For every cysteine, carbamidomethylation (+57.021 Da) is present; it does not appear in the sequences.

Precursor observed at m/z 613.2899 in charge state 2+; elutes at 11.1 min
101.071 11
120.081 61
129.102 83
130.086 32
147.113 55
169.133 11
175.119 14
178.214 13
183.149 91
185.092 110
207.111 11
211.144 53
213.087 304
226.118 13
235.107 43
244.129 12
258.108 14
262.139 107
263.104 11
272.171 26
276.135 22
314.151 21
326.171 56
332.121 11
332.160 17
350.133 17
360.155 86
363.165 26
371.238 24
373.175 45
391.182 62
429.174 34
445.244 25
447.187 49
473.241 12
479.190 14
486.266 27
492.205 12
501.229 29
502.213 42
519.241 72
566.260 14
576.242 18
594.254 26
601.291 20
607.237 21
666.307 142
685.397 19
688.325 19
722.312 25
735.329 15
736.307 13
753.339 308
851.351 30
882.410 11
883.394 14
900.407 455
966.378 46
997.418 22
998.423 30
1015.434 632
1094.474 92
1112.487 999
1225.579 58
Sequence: LPDFSFQEDK (0.99)
Modified residues: none | Explained intensity: 91% | Bond coverage: 9 of 9 | Observed mass: 1224.565 Da | Residues the ladder does not order: none
Assignments: 101.07 (imm(Q)); 120.08 (imm(F)); 129.10 (y1-18); 130.09 (y1-17); 147.11 (y1); 183.15 (a2); 185.09 (internal PD-28); 207.11 (internal FS-28); 211.14 (b2); 213.09 (internal PD); 235.11 (internal FS); 244.13 (y2-18); 258.11 (internal QE); 262.14 (y2); 263.10 (internal DF); 276.14 (internal FQ); 326.17 (b3); 332.12 (internal DFS-18); 350.13 (internal DFS); 360.16 (internal PDF); 363.17 (internal SFQ); 373.18 (y3-18); 391.18 (y3); 445.24 (a4); 447.19 (internal PDFS); 473.24 (b4); 492.21 (internal SFQE); 501.23 (y4-18); 502.21 (y4-17); 519.24 (y4); 594.25 (internal PDFSF); 666.31 (y5); 722.31 (internal PDFSFQ); 735.33 (y6-18); 736.31 (y6-17); 753.34 (y6); 900.41 (y7); 997.42 (y8-18); 1015.43 (y8); 1094.47 (y9-18); 1112.49 (y9); 1225.58 (parent)

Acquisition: The protease here was trypsin. Run on Orbitrap Fusion Lumos.